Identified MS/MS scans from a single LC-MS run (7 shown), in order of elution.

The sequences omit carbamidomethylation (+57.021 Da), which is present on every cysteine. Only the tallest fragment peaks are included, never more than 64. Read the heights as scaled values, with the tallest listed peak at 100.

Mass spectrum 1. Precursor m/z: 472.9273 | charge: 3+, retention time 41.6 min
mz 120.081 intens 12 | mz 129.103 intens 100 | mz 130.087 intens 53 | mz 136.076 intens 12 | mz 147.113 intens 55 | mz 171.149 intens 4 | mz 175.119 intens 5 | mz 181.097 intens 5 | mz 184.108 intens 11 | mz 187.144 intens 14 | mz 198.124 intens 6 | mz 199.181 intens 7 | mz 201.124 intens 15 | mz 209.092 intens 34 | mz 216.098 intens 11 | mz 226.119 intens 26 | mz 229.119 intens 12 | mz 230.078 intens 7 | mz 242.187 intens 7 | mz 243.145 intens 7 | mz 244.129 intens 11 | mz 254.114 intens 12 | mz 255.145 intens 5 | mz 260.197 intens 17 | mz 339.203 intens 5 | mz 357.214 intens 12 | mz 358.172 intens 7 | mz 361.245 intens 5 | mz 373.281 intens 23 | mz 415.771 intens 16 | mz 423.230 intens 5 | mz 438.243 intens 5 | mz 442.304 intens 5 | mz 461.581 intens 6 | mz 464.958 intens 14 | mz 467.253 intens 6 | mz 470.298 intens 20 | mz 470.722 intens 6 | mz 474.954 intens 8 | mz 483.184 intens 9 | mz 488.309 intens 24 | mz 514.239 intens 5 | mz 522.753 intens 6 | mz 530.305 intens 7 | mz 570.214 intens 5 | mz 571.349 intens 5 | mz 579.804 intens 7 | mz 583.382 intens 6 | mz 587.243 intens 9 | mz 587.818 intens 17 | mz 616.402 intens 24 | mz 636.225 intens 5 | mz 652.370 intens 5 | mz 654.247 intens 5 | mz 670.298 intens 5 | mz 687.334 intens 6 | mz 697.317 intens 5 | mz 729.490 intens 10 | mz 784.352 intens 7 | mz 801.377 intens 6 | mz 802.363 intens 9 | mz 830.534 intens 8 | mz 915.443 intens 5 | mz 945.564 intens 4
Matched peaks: y1 (147.113), y2 (260.197), y3 (373.281), y3(2+) (187.144), y4 (488.309), y5 (616.402), y6 (729.490), y7 (830.534), y7(2+) (415.771), y8 (945.564), y9(2+) (530.305), y10(2+) (587.818), b2 (243.145), b3 (358.172), b5 (587.243), b7 (801.377), b9(2+) (522.753), y1-H2O (129.103), y1-NH3 (130.087), y2-H2O (242.187), y4-H2O (470.298), b2-NH3 (226.119), b5-NH3 (570.214), b7-NH3 (784.352), b9-NH3(2+) (514.239), precursor-NH3(3+) (467.253), DL-CO internal (201.124), DL internal (229.119), DN internal (230.078), KD internal (244.129), LKD internal (357.214)
Proposed peptide: NKDNDTLKDLLK
Estimated confidence: 99%
Calculated monoisotopic mass: 1415.7620 Da
Measured neutral mass: 1415.760 Da

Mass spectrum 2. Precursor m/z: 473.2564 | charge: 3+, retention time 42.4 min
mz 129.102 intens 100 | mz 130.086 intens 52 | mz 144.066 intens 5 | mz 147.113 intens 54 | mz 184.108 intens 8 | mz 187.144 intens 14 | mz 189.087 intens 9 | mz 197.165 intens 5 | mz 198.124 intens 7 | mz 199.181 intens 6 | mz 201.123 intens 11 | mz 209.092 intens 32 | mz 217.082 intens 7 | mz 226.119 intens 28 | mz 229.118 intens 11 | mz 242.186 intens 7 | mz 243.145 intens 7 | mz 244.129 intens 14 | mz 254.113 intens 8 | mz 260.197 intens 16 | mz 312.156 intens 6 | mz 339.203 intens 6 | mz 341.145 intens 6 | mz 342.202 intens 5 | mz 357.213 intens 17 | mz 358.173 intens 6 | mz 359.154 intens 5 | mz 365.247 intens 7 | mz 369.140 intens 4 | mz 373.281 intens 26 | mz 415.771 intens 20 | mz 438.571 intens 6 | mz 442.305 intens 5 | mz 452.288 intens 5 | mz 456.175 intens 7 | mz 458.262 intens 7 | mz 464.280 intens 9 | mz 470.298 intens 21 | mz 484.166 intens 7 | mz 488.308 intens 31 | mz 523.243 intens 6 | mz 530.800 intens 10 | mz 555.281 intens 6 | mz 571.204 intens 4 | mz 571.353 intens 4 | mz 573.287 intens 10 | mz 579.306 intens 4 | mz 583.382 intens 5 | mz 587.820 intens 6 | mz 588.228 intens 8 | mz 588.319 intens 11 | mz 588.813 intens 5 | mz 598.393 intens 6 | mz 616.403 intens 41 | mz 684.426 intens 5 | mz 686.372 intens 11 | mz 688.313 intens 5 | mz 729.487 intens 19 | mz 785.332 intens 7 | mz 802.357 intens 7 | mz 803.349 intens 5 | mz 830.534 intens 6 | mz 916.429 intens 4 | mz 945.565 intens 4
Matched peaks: y1 (147.113), y2 (260.197), y3 (373.281), y3(2+) (187.144), y4 (488.308), y5 (616.403), y6 (729.487), y6(2+) (365.247), y7 (830.534), y7(2+) (415.771), y8 (945.565), y9(2+) (530.800), b2 (243.145), b3 (358.173), b5 (588.228), b7 (802.357), b9(2+) (523.243), y1-H2O (129.102), y1-NH3 (130.086), y2-H2O (242.186), y4-H2O (470.298), y5-H2O (598.393), y8-H2O(2+) (464.280), y10-H2O(2+) (579.306), b2-NH3 (226.119), b3-NH3 (341.145), b4-NH3 (456.175), b5-NH3 (571.204), b7-NH3 (785.332), DT-CO internal (189.087), DL-CO internal (201.123), DT internal (217.082), DL internal (229.118), KD internal (244.129), DLL internal (342.202), LKD internal (357.213), KDN(+0.98) internal (359.154), DTLK internal (458.262)
Proposed peptide: NKDN(+0.98)DTLKDLLK
Estimated confidence: 90%
Could also be: N(+0.98)KDNDTLKDLLK, 10%
Localization is not certain.
Calculated monoisotopic mass: 1416.7460 Da
Measured neutral mass: 1416.747 Da

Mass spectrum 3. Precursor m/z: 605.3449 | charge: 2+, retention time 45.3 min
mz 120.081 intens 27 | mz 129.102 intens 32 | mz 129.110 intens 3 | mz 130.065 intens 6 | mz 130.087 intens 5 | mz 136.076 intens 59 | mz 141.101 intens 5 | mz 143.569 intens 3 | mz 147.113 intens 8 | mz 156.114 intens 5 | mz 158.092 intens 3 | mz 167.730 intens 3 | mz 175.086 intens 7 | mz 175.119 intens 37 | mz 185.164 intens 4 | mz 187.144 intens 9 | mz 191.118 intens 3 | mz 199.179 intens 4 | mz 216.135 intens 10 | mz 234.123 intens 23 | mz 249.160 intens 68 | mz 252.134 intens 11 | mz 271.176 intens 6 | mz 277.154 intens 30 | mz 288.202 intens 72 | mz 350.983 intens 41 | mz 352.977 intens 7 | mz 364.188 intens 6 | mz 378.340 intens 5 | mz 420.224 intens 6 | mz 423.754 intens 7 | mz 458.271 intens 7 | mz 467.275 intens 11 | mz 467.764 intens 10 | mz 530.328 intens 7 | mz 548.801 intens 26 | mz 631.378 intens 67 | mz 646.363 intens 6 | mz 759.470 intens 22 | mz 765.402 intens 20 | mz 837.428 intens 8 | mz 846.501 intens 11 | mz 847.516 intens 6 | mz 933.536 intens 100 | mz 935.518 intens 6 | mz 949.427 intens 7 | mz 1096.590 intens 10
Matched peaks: y1 (175.119), y2 (288.202), y4 (530.328), y5 (631.378), y6 (759.470), y7 (846.501), y7(2+) (423.754), y8 (933.536), y8(2+) (467.275), y9 (1096.590), y9(2+) (548.801), b2 (277.154), b3 (364.188), y1-NH3 (158.092), y2-NH3 (271.176), y8-H2O(2+) (458.271), a2 (249.160), SK internal (216.135), imm Y (136.076)
Proposed peptide: IYSSKTLELR
Estimated confidence: 99%
Calculated monoisotopic mass: 1208.6765 Da
Measured neutral mass: 1208.675 Da

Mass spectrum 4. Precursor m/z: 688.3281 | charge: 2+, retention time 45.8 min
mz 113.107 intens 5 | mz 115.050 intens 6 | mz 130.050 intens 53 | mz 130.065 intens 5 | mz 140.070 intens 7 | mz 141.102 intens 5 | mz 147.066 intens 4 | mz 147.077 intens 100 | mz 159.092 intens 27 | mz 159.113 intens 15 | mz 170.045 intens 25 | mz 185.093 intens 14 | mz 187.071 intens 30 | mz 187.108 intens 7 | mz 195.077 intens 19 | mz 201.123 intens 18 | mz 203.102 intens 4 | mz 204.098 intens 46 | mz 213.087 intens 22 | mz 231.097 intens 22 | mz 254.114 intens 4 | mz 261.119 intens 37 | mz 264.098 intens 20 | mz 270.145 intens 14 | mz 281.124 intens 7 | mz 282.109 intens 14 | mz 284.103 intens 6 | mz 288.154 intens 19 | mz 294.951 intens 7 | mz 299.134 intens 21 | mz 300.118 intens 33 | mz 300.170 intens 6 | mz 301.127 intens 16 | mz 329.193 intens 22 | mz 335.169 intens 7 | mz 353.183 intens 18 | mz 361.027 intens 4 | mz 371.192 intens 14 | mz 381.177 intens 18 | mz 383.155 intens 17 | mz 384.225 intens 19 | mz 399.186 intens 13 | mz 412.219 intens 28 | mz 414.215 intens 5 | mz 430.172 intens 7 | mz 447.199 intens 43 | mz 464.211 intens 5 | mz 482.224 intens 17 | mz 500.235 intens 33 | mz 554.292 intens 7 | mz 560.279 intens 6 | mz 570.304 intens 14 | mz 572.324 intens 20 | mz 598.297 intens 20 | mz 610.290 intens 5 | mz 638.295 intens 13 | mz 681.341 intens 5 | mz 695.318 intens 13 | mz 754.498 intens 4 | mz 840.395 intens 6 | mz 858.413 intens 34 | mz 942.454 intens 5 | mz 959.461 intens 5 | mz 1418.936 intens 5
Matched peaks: y1 (147.077), y2 (204.098), y3 (261.119), y4 (447.199), y5 (560.279), y8 (858.413), y9 (959.461), b2 (231.097), y1-NH3 (130.050), y2-NH3 (187.071), y4-NH3 (430.172), y8-H2O (840.395), b2-H2O (213.087), b3-H2O (300.118), b4-H2O (399.186), b5-H2O (500.235), a2 (203.102), GG internal (115.050), SV-CO internal (159.113), PS internal (185.093), SV internal (187.108), VT internal (201.123), TSV-H2O internal (270.145), PSN-H2O internal (281.124), TSV internal (288.154), PSN internal (299.134), LW internal (300.170), PSNL internal (412.219), NLW internal (414.215), PSNLW internal (598.297), imm W (159.092)
Proposed peptide: ETSVTPSNLWGGQ
Estimated confidence: 99%
Calculated monoisotopic mass: 1374.6416 Da
Measured neutral mass: 1374.642 Da

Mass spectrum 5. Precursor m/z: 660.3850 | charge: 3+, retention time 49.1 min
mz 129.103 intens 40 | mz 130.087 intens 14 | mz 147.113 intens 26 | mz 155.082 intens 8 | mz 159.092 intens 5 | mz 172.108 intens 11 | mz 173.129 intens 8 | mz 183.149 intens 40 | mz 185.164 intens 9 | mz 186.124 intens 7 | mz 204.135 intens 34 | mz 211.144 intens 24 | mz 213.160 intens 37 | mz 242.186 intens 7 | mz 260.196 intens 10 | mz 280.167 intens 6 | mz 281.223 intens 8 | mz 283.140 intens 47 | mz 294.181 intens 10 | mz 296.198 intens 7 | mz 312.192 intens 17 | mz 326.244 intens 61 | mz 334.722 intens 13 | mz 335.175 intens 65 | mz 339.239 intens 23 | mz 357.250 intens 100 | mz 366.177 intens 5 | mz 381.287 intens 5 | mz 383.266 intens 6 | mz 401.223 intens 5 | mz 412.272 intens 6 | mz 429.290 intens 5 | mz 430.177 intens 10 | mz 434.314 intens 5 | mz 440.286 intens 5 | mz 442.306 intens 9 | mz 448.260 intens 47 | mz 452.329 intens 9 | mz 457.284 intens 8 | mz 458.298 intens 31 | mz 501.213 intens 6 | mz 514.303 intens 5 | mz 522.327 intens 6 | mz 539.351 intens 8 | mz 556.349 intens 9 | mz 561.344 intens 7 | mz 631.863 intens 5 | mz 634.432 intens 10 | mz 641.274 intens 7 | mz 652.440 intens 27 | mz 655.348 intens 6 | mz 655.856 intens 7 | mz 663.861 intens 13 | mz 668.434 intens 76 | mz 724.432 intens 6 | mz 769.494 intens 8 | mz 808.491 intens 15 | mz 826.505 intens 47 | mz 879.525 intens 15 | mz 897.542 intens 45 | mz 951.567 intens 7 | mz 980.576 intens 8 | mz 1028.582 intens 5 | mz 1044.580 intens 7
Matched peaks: y1 (147.113), y2 (260.196), y3 (357.250), y4 (458.298), y6 (668.434), y6(2+) (334.722), y8 (826.505), y9 (897.542), y10 (1028.582), y13(2+) (655.856), b5 (556.349), b9 (951.567), y1-H2O (129.103), y1-NH3 (130.087), y2-H2O (242.186), y3-H2O (339.239), y4-H2O (440.286), y8-H2O (808.491), y9-H2O (879.525), PGQ internal (283.140), TPI-H2O internal (294.181), TPI internal (312.192), KISL internal (442.306), PITPL internal (522.327)
Proposed peptide: (+42.01)-GKKISLPGQMAGTPITPLK
Estimated confidence: 99%
Calculated monoisotopic mass: 1978.1285 Da
Measured neutral mass: 1978.133 Da

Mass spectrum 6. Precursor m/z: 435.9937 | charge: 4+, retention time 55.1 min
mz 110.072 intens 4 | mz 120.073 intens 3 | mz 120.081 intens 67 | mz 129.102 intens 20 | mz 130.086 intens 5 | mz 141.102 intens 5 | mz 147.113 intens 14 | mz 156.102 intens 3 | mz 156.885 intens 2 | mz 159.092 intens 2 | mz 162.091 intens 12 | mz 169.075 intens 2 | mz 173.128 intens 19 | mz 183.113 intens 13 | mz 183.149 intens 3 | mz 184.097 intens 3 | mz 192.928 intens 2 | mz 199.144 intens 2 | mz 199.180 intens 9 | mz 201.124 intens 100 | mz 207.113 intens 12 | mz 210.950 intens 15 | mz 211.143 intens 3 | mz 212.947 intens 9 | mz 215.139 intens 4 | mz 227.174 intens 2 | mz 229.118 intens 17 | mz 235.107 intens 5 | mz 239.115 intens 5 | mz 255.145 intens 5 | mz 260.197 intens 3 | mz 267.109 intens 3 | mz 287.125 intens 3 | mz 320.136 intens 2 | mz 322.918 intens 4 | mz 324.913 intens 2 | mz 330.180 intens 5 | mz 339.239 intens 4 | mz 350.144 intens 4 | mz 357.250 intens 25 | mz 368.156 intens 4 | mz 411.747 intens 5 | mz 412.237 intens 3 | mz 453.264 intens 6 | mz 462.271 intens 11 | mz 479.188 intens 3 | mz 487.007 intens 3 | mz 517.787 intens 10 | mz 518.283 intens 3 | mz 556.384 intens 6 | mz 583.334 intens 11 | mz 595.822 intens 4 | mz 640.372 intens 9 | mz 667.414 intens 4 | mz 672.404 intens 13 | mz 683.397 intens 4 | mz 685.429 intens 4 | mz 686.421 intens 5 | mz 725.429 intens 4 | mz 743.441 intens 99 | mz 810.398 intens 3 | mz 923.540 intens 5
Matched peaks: y1 (147.113), y2 (260.197), y3 (357.250), y5 (556.384), y6 (685.429), y7(2+) (411.747), y8 (923.540), y8(2+) (462.271), y10(2+) (583.334), y12(2+) (683.397), b2 (229.118), y1-H2O (129.102), y1-NH3 (130.086), y3-H2O (339.239), y6-H2O (667.414), y8-H2O(2+) (453.264), y9-H2O(2+) (517.787), y9-NH3(2+) (518.283), a2 (201.124), PL-CO internal (183.149), LI-CO internal (199.180), FS-CO internal (207.113), PL internal (211.143), LI internal (227.174), FS internal (235.107), TH internal (239.115), HE internal (267.109), ETH internal (368.156), imm H (110.072), imm F (120.081)
Proposed peptide: DLFSLIETHEAKPLK
Estimated confidence: 99%
Calculated monoisotopic mass: 1739.9458 Da
Measured neutral mass: 1739.946 Da

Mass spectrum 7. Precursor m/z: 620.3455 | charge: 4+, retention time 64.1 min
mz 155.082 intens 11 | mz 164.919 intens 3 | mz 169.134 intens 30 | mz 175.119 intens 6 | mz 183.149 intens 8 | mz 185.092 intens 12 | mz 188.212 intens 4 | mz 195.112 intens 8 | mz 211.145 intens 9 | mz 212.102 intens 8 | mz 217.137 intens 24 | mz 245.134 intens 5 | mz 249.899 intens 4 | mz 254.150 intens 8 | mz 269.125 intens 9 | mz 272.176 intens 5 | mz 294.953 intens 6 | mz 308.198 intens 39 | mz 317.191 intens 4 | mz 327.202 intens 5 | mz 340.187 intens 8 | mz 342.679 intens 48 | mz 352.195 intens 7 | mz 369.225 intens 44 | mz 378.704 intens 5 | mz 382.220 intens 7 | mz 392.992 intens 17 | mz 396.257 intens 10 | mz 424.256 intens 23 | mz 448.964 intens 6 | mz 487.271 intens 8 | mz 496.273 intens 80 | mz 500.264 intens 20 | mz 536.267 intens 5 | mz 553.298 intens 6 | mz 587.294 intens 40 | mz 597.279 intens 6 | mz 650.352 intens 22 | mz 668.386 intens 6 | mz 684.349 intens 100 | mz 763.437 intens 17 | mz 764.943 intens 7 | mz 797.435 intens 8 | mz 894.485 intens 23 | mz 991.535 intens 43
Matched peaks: y1 (175.119), y2 (272.176), y3 (369.225), y4 (500.264), y5 (587.294), y6 (684.349), y6(2+) (342.679), y7 (797.435), y9 (991.535), y9(2+) (496.273), b2 (245.134), b7 (668.386), b9 (894.485), y3-NH3 (352.195), y9-H2O(2+) (487.271), a2 (217.137), PG internal (155.082), LP-CO internal (183.149), PS internal (185.092), PP internal (195.112), LP internal (211.145), NP internal (212.102), PGV internal (254.150), NPG internal (269.125), LPP internal (308.198), LVN internal (327.202), LPE internal (340.187), LVNP internal (424.256), PELVN internal (553.298), PELVNP internal (650.352)
Proposed peptide: IMPGVGLPELVNPGLPPLPSMPPR
Estimated confidence: 90%
Calculated monoisotopic mass: 2477.3538 Da
Measured neutral mass: 2477.353 Da

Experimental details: The material is from Homo sapiens. Fragmentation was carried out by HCD.